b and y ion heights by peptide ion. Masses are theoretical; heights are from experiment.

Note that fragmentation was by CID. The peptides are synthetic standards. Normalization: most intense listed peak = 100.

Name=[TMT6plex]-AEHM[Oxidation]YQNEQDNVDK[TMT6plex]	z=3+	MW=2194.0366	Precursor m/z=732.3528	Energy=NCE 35
pico 284.158 intens. 4 (b3²⁺)
pico 301.207 intens. 2 (b1)
pico 357.676 intens. 18 (b4²⁺)
pico 376.276 intens. 43 (y1)
pico 430.250 intens. 10 (b2)
pico 439.207 intens. 11 (b5²⁺)
pico 474.253 intens. 2 (y6²⁺)
pico 491.303 intens. 89 (y2)
pico 503.237 intens. 28 (b6²⁺)
pico 560.258 intens. 36 (b7²⁺)
pico 567.309 intens. 22 (b3)
pico 590.371 intens. 25 (y3)
pico 595.796 intens. 2 (y8²⁺)
pico 624.779 intens. 58 (b8²⁺)
pico 659.825 intens. 3 (y9²⁺)
pico 688.809 intens. 34 (b9²⁺)
pico 704.414 intens. 41 (y4)
pico 714.344 intens. 29 (b4)
pico 741.357 intens. 1 (y10²⁺)
pico 746.322 intens. 44 (b10²⁺)
pico 803.344 intens. 62 (b11²⁺)
pico 814.875 intens. 5 (y11²⁺)
pico 819.441 intens. 43 (y5)
pico 852.878 intens. 100 (b12²⁺)
pico 877.408 intens. 13 (b5)
pico 883.404 intens. 3 (y12²⁺)
pico 910.391 intens. 26 (b13²⁺)
pico 947.500 intens. 21 (y6)
pico 1005.466 intens. 14 (b6)
pico 1076.542 intens. 9 (y7)
pico 1119.509 intens. 4 (b7)
pico 1190.585 intens. 11 (y8)
pico 1248.552 intens. 5 (b8)
pico 1318.644 intens. 1 (y9)

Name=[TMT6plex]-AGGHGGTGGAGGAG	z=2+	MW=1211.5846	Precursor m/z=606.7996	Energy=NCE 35
pico 389.178 intens. 3 (y6)
pico 412.714 intens. 3 (b8²⁺)
pico 415.250 intens. 1 (b3)
pico 441.225 intens. 18 (b9²⁺)
pico 446.199 intens. 5 (y7)
pico 456.700 intens. 1 (y13²⁺)
pico 476.744 intens. 43 (b10²⁺)
pico 505.254 intens. 22 (b11²⁺)
pico 533.765 intens. 86 (b12²⁺)
pico 547.247 intens. 7 (y8)
pico 552.309 intens. 26 (b4)
pico 569.284 intens. 100 (b13²⁺)
pico 661.290 intens. 9 (y10)
pico 666.352 intens. 5 (b6)
pico 767.400 intens. 7 (b7)
pico 824.421 intens. 3 (b8)
pico 881.443 intens. 6 (b9)
pico 952.480 intens. 2 (b10)

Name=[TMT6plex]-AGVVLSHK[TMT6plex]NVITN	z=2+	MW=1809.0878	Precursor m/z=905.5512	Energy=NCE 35
pico 301.207 intens. 4 (b1)
pico 358.229 intens. 7 (b2)
pico 457.297 intens. 23 (b3)
pico 459.285 intens. 1 (y6²⁺)
pico 527.814 intens. 1 (y7²⁺)
pico 556.366 intens. 25 (b4)
pico 560.304 intens. 1 (y5)
pico 625.903 intens. 27 (b8²⁺)
pico 669.450 intens. 33 (b5)
pico 677.406 intens. 4 (y10²⁺)
pico 682.924 intens. 45 (b9²⁺)
pico 726.940 intens. 4 (y11²⁺)
pico 732.459 intens. 100 (b10²⁺)
pico 755.451 intens. 5 (y12²⁺)
pico 756.482 intens. 20 (b6)
pico 789.001 intens. 80 (b11²⁺)
pico 839.524 intens. 61 (b12²⁺)
pico 893.541 intens. 6 (b7)
pico 917.562 intens. 7 (y6)
pico 1054.621 intens. 14 (y7)
pico 1141.653 intens. 19 (y8)
pico 1250.798 intens. 3 (b8)
pico 1254.737 intens. 9 (y9)
pico 1353.805 intens. 5 (y10)
pico 1509.895 intens. 1 (y12)

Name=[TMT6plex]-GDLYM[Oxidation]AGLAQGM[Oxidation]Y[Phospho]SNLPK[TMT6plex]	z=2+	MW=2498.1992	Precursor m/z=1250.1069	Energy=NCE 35
pico 376.276 intens. 9 (y1)
pico 402.219 intens. 21 (b2)
pico 473.328 intens. 100 (y2)
pico 515.303 intens. 11 (b3)
pico 586.413 intens. 13 (y3)
pico 678.366 intens. 23 (b4)
pico 700.456 intens. 7 (y4)
pico 773.881 intens. 1 (y11²⁺)
pico 787.488 intens. 6 (y5)
pico 825.401 intens. 17 (b5)
pico 896.439 intens. 21 (b6)
pico 953.460 intens. 14 (b7)
pico 1030.517 intens. 8 (y6)
pico 1049.501 intens. 3 (y16²⁺)
pico 1066.544 intens. 34 (b8)
pico 1107.015 intens. 3 (y17²⁺)
pico 1137.581 intens. 63 (b9)
pico 1177.553 intens. 68 (y7)
pico 1234.574 intens. 20 (y8)
pico 1265.640 intens. 27 (b10)
pico 1322.661 intens. 5 (b11)
pico 1433.670 intens. 24 (y10)
pico 1469.697 intens. 5 (b12)
pico 1546.754 intens. 4 (y11)
pico 1603.775 intens. 17 (y12)
pico 1674.812 intens. 12 (y13)
pico 1712.726 intens. 4 (b13)
pico 1799.758 intens. 2 (b14)
pico 1821.848 intens. 7 (y14)
pico 1913.801 intens. 6 (b15)
pico 1984.911 intens. 3 (y15)